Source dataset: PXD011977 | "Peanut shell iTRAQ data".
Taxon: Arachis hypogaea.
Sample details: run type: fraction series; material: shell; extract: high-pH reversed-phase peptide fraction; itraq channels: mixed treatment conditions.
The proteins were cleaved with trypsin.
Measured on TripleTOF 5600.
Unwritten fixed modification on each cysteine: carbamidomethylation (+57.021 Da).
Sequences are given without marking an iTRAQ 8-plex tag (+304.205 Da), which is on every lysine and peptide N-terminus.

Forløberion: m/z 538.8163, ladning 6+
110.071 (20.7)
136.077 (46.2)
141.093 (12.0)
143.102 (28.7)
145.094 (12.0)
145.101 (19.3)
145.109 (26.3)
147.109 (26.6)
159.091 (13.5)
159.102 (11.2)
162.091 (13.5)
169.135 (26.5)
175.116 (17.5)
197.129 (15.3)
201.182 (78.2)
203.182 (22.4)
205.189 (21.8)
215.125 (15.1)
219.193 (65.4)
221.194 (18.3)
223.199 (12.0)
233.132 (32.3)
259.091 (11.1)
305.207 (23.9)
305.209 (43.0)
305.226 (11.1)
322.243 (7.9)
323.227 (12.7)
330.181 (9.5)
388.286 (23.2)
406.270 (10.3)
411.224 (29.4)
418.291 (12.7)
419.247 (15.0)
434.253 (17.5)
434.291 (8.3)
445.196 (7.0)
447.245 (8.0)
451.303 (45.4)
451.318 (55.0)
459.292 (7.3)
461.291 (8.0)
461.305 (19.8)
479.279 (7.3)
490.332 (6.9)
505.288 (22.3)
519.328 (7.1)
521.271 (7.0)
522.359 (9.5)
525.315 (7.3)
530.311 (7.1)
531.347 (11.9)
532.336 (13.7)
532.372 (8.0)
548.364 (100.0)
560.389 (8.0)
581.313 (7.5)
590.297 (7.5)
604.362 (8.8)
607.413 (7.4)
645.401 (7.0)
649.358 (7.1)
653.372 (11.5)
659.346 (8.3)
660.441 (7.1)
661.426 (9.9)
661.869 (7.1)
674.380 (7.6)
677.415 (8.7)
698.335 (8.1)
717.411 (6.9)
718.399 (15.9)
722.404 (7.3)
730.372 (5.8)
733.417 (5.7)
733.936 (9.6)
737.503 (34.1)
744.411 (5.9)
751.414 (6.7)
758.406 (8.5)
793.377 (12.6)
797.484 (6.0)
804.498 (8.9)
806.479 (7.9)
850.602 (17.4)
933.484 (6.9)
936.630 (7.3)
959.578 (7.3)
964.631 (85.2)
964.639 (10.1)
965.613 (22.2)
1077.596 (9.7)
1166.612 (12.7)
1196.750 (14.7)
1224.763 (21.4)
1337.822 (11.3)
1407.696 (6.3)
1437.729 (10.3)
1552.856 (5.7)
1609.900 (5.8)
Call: KLNPYLESGQVKPVVDPK
Confidence in the match: 99%
Lower-ranked matches: -
Chemical formula: C120[13C]28H247N35[15N]4O39
Monoisotopic mass: 3226.9364 Da
Mass error: -25.4 ppm
Intensity explained: 26%
Cleavages seen: 9 of 17
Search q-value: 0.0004
Peak identities: 451.32 (y1); 548.36 (y2); 737.50 (b1); 850.60 (b2); 964.64 (b3); 531.35 (b4++); 1224.76 (b5); 1337.82 (b6); 733.94 (b7++); 434.29 (y1-NH3); 604.36 (b5-NH3++); 936.63 (a3); 1196.75 (a5); 411.22 (int(PVVD)); 136.08 (imm. Y); 305.21 (whole tag)